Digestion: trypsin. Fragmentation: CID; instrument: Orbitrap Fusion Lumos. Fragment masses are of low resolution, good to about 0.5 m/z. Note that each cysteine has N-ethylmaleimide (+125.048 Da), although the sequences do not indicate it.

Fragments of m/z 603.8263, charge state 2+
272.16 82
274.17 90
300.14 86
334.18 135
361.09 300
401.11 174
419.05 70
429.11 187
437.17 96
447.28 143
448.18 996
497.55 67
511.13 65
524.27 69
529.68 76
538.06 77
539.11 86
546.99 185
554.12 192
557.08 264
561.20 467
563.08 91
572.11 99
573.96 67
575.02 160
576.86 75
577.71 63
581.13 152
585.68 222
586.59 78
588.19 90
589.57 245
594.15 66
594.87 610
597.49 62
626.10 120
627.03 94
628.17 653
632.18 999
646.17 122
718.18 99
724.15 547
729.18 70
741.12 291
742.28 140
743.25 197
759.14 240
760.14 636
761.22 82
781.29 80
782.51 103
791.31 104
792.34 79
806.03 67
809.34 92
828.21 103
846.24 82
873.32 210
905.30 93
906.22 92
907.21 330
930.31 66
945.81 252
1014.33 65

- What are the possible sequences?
  * EGFLQALSSVR (confidence 99%)

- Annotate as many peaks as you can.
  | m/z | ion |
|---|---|
| 274.17 | y2 |
| 361.09 | y3 |
| 448.18 | y4 |
| 561.20 | y5 |
| 632.18 | y6 |
| 760.14 | y7 |
| 873.32 | y8 |
| 437.17 | y8^2+ |
| 539.11 | y10^2+ |
| 334.18 | b3 |
| 447.28 | b4 |
| 575.02 | b5 |
| 646.17 | b6 |
| 759.14 | b7 |
| 846.24 | b8 |
| 743.25 | y7-17 |
| 429.11 | b4-18 |
| 557.08 | b5-18 |
| 628.17 | b6-18 |
| 741.12 | b7-18 |
| 828.21 | b8-18 |
| 1014.33 | b10-18 |
| 419.05 | a4 |
| 594.87 | prec-18^2+ |
| 742.28 | b7-18 13C |
| 761.22 | y7 13C |